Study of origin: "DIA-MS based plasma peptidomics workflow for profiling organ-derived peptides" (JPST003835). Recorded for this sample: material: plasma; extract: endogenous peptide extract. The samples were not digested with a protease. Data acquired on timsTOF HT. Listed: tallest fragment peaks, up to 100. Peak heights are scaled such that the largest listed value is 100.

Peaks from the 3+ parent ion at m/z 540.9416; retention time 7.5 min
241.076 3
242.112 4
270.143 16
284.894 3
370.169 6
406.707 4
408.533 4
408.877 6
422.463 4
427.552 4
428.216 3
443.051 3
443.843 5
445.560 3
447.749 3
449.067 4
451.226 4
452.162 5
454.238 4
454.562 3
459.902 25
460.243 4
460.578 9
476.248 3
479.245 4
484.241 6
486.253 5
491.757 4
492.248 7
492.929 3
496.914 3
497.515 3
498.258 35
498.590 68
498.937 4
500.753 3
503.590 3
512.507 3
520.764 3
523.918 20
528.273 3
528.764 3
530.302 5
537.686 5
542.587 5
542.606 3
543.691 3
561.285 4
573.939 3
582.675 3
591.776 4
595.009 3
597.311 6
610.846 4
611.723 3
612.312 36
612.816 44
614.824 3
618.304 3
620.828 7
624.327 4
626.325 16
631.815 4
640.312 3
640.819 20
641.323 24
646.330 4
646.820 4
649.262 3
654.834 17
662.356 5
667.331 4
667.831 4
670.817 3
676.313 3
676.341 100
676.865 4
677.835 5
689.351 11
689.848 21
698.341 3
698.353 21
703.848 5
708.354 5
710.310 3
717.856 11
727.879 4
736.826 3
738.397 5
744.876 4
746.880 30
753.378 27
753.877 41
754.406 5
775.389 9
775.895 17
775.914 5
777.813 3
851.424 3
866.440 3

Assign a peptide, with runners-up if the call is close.
AGPSGPVGKDGRSGQPGP
Reliability: 99%

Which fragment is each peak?
270.143 → y3
698.353 → y7
528.273 → y11^2
626.325 → y13^2
654.834 → y14^2
746.880 → y16^2
498.258 → y16^3
775.389 → y17^2
370.169 → b5
866.440 → b10
612.312 → b14^2
676.341 → b15^2
753.378 → b17^2
646.330 → y14-NH3^2
689.351 → y15-H2O^2
689.848 → y15-NH3^2
667.331 → b15-H2O^2
667.831 → b15-NH3^2
744.876 → b17-NH3^2
242.112 → internal GPS
612.816 → b14^2 isotope
753.877 → b17^2 isotope